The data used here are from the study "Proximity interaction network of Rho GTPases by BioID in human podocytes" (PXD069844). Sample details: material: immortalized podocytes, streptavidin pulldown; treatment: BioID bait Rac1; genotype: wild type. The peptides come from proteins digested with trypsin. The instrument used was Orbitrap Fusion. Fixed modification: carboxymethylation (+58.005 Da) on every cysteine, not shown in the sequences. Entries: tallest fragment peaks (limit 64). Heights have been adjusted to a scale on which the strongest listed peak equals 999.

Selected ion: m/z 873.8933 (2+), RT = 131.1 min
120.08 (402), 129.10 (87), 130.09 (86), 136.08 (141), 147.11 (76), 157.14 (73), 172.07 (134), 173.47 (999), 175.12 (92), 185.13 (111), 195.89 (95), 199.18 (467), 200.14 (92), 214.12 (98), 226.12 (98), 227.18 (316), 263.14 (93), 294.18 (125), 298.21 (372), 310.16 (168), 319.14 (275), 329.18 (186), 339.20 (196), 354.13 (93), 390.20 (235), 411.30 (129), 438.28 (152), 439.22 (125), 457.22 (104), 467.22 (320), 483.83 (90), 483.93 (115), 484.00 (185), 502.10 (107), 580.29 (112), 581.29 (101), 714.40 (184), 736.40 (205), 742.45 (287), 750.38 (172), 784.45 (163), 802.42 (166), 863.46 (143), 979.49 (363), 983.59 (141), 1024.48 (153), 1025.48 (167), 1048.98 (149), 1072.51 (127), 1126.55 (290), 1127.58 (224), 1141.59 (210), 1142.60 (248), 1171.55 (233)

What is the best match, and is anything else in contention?
1) NGFEQFCINFVNEK (0.99)

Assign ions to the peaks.
120.08  imm(F)
319.14  b3
390.20  y3
1171.55  y9
750.38  y6
1025.48  y8 M+1
1024.48  y8
863.46  y7
172.07  b2
129.10  y1-H2O
130.09  y1-NH3
147.11  y1

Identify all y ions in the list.
y1, y3, y6, y7, y8 and y9.

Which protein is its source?
Unconventional myosin-If (MYO1F, O00160), residues 396 to 409 (not unique: other genes encoding it, 1).